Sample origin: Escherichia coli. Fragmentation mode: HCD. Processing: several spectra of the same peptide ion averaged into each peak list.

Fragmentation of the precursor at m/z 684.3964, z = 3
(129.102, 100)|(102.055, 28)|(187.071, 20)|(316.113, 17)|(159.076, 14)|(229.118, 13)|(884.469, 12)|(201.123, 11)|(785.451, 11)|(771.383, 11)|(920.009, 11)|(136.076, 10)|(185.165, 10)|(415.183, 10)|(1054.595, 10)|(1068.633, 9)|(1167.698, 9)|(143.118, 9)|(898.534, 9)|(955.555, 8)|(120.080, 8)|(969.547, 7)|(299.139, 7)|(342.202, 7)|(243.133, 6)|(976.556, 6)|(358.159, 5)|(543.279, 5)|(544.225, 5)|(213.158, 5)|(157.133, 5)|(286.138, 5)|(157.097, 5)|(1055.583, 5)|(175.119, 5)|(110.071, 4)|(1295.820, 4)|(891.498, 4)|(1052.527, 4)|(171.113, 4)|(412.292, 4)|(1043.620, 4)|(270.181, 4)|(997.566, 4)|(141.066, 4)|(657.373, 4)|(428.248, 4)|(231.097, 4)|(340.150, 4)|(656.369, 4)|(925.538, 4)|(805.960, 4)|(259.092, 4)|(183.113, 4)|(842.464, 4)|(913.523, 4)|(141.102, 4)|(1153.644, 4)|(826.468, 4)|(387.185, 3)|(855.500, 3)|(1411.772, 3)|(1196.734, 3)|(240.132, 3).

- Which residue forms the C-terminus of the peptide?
  The residue is arginine (R).

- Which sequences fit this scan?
  #1 LDGEEVIKIAPEALTLLAR 99%

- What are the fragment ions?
  y1 175.119; y10 1054.595; y11 1167.698; y12 1295.820; y18(2+) 969.547; b2 229.118; b3 286.138; b4 415.183; b5 544.225; b8 884.469; b9 997.566; a2 201.123; a4 387.185; GEE internal 316.113; EEV-18 internal 340.150; EVI internal 342.202; EEV internal 358.159; imm(E) 102.055; y10 13C 1055.583

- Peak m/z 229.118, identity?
  Ion b2 is the peak at m/z 229.118: the first 2 residues (LD), charge 1+.

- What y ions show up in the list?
  y1, y10, y11, y12 and y18.

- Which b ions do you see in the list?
  b2, b3, b4, b5, b8 and b9.